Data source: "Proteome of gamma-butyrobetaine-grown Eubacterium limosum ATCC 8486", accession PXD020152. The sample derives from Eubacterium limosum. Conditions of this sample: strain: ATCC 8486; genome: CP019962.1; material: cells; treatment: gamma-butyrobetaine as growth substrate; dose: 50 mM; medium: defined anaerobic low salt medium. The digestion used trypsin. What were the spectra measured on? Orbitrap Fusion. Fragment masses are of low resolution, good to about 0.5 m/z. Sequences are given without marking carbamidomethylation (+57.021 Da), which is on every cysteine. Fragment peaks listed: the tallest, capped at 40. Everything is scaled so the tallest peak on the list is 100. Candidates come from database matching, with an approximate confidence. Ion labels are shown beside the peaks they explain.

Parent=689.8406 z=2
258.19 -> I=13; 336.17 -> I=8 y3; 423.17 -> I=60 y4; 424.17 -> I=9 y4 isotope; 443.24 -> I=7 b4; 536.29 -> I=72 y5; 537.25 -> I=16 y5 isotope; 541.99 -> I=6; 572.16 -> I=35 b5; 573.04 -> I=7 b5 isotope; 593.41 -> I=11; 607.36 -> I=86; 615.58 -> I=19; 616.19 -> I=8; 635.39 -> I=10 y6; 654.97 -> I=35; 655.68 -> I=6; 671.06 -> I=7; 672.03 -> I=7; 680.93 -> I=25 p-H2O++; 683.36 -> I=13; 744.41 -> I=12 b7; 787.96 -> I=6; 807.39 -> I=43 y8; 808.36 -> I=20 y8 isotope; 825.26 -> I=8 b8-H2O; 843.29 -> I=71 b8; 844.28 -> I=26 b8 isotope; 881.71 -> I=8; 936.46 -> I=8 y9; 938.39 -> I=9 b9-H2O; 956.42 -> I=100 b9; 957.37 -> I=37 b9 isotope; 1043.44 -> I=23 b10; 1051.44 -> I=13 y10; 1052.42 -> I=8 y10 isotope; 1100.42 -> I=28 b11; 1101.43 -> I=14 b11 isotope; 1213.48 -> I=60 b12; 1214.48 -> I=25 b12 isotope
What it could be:
#1 IDVDEN(deam)GVISGLF 95%
Modified residues: deamidation on N6 | Elemental formula: C61H95N13O23 | Monoisotopic mass: 1377.6664 Da | Mass error: +0.2 ppm | Protein: Formate--tetrahydrofolate ligase (fhs, A0AAC9QSG9) | Residues the ladder does not order: I1-V3, N6-G7